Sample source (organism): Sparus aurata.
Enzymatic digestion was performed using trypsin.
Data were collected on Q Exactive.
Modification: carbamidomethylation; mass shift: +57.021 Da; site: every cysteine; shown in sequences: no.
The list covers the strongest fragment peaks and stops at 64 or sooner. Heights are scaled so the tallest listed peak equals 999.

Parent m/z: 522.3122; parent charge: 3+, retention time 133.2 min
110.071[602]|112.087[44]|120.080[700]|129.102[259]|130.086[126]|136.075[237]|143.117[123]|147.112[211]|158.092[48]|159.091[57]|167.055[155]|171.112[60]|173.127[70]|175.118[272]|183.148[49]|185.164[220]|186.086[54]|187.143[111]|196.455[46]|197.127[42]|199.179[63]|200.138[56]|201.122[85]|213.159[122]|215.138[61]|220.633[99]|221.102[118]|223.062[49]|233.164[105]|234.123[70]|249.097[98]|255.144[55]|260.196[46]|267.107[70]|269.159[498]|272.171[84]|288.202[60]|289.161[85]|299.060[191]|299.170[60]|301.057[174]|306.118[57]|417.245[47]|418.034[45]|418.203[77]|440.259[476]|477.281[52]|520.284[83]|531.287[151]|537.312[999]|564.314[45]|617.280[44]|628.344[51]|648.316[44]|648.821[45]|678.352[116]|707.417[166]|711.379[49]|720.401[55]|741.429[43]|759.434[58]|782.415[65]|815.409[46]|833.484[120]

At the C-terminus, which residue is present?
R, that is, arginine.

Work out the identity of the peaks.
mz,ion
537.312,y5
120.080,imm F
269.159,y5²⁺
440.259,y4
175.118,y1
185.164,a2
707.417,y7
143.117,internal LG-CO
213.159,b2
187.143,internal TL-CO
220.633,y4²⁺
272.171,y2
520.284,y5-NH3
215.138,internal TL
299.170,internal LGQ
171.112,internal LG
759.434,b7
255.144,y2-NH3
186.086,internal GQ
628.344,b6-H2O
158.092,y1-NH3
112.087,imm R-NH3
741.429,b7-H2O
197.127,internal TL-H2O

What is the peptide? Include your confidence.
1. VLGQFTLVGIPPAPR (prob. 99%)
Likely co-fragmented peptide: EHGFFQHFIEGGR (3+, m/z 520.92): b2 267.107, y3 289.161, y4 418.203, y5 531.287, y6 678.352, y7 815.409